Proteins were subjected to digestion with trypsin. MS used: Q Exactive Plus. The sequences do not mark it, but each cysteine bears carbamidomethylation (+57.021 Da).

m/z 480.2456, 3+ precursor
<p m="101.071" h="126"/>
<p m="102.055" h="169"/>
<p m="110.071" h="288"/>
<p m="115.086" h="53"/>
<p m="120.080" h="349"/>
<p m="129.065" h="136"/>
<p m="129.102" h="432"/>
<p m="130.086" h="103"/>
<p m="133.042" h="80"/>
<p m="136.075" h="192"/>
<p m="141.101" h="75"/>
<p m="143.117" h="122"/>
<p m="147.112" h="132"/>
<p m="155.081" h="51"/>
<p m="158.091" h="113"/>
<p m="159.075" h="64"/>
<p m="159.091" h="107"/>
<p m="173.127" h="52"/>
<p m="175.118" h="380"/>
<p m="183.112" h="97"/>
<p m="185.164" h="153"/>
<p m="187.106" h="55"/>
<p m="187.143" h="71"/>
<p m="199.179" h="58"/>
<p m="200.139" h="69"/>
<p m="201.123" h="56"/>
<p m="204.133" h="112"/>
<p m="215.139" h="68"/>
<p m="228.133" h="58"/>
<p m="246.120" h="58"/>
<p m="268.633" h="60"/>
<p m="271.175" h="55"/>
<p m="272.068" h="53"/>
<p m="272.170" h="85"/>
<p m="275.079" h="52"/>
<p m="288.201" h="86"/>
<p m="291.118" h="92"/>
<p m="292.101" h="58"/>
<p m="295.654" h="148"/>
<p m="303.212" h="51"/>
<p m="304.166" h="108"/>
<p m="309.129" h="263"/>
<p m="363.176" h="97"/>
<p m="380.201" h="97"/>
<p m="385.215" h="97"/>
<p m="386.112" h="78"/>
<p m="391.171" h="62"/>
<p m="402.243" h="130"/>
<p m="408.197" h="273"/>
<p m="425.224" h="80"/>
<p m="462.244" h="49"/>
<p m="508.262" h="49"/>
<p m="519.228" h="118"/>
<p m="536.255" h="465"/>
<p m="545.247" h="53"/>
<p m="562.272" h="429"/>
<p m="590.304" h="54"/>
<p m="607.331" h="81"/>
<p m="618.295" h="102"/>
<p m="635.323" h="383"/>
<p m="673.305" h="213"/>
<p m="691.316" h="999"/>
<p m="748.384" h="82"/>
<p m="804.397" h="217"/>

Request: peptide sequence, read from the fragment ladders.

The precursor has m/z 480.2456 and charge 3+, which gives a neutral mass of 1437.715 Da.

Starting from water plus a proton (19.018), the y series reads from the C-terminus:
y1 175.118: +156.100 = R
y2 288.201: +113.083 = L/I
y3 402.243: +114.042 = N
y4 562.272: +160.029 = C(+57.02)
y5 691.316: +129.044 = E
y6 804.397: +113.081 = L/I
Last y -> MH+ (whole peptide): 634.33 = unidentified residues

b ions, from the N-terminus, starting at a proton (1.007):
b ion 309.129: +308.122 = unidentified residues
b ion 408.197: +99.068 = V
b ion 536.255: +128.058 = Q
b ion 635.323: +99.068 = V

What the steps support is (308.122 Da)VQVLECNLR; they leave the rest open. L is written for L/I.

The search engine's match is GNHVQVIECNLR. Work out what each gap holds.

308.122 = GNH (calculated 308.123)
Total: 1437.715 Da calculated, 1437.715 Da from the precursor.

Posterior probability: 0.99
Assignments:
- 101.071: Q immonium
- 102.055: E immonium
- 110.071: H immonium
- 133.042: C(cam) immonium
- 158.091: y1-NH3
- 175.118: y1
- 200.139: VQ-CO internal
- 228.133: VQ internal
- 268.633: b5^2
- 271.175: y2-NH3
- 275.079: CN internal
- 288.201: y2
- 291.118: b3-H2O
- 292.101: b3-NH3
- 309.129: b3
- 380.201: a4
- 385.215: y3-NH3
- 391.171: b4-NH3
- 402.243: y3
- 408.197: b4
- 508.262: a5
- 519.228: b5-NH3
- 536.255: b5
- 545.247: y4-NH3
- 562.272: y4
- 607.331: a6
- 618.295: b6-NH3
- 635.323: b6
- 673.305: y5-H2O
- 691.316: y5
- 804.397: y6